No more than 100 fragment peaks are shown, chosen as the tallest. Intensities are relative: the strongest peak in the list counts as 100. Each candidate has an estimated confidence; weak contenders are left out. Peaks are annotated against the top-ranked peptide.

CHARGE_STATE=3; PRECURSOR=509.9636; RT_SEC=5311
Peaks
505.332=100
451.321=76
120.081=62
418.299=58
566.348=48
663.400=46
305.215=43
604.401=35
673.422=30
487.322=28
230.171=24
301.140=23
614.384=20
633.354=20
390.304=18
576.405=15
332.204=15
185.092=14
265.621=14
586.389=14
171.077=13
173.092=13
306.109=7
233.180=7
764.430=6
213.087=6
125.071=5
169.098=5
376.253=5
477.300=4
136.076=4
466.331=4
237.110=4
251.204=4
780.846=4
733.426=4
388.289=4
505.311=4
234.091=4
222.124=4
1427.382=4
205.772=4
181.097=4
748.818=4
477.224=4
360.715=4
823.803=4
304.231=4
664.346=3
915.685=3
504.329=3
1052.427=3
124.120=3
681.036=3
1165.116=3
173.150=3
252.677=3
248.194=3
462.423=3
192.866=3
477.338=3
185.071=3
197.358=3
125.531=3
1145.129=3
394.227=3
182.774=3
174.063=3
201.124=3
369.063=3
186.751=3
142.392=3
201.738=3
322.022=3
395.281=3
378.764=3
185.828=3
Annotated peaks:
| m/z | ion |
|---|---|
| 451.321 | y1 +K[TMTpro] |
| 566.348 | y2 +D |
| 663.400 | y3 +P |
| 332.204 | y3^2 |
| 418.299 | b1 +[TMTpro]-L |
| 505.332 | b2 +S |
| 604.401 | b3 +V |
| 764.430 | b4 +C[Carbamidomethyl] |
| 487.322 | b2-H2O |
| 586.389 | b3-H2O |
| 390.304 | a1 |
| 477.338 | a2 |
| 576.405 | a3 |
| 185.092 | PD-CO internal |
| 213.087 | PD internal |
| 305.215 | tag ion |
Call: [TMTpro]-LSVC[Carbamidomethyl]TPDK[TMTpro]
Match probability: 99%
Modified residues: a TMTpro tag on the N-terminus, carbamidomethylation on C4 and a TMTpro tag on K8
Calculated mass: 1526.8624 Da
Precursor error: +4.3 ppm
Share of listed intensity explained: 56%
Bonds covered: 7 of 7
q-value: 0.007

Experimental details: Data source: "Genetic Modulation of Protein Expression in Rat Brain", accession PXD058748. Origin (species): Rattus norvegicus. Sample conditions: material: whole brain. The proteins underwent trypsin digestion. MS/MS on Orbitrap Fusion, fragmentation by HCD.